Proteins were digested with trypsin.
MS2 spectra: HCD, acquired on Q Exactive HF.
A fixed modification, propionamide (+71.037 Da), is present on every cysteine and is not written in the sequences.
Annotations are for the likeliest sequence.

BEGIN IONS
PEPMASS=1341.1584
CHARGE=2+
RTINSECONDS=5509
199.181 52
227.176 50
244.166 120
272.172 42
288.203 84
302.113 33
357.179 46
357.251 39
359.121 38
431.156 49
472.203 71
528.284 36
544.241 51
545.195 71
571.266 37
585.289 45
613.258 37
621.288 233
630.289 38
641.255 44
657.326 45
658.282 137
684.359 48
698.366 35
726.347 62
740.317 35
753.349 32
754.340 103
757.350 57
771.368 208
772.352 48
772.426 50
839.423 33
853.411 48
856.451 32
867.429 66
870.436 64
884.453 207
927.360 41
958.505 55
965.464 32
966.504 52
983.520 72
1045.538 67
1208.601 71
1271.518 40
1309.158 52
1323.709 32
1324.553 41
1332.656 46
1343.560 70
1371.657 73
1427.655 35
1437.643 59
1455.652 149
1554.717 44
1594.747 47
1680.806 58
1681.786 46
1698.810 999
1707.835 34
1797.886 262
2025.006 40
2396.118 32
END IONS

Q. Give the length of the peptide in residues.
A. 23 amino acid residues.

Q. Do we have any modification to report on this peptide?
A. None.

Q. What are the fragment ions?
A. 244.166 -> y2 +PK; 357.251 -> y3 +L; 958.505 -> y9; 1045.538 -> y10 +S; 1208.601 -> y11 +Y; 1371.657 -> y12 +Y; 1698.810 -> y15 +PTE; 1797.886 -> y16 +V; 2025.006 -> y18 +NI; 227.176 -> b2 +II; 528.284 -> b4 +WD; 657.326 -> b5 +E; 771.368 -> b6 +N; 884.453 -> b7 +I; 983.520 -> b8 +V; 1680.806 -> y15-H2O; 1681.786 -> y15-NH3; 754.340 -> b6-NH3; 867.429 -> b7-NH3; 966.504 -> b8-NH3; 199.181 -> a2; 1332.656 -> p-NH3²⁺; 302.113 -> WD internal; 357.179 -> ENI internal; 359.121 -> DEN internal; 431.156 -> WDE internal; 472.203 -> DENI internal; 544.241 -> IWDE internal

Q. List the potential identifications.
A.
1) IIWDENIVPTEYYSGEGCLALPK [firm, 99%]

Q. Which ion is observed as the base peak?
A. m/z: 1698.810 | Ion: y15 | Description: the last 15 residues (PTEYYSGEGCLALPK), charge 1+

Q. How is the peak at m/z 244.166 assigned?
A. m/z 244.166 is identified as y2, representing the last 2 residues (PK), charge 1+.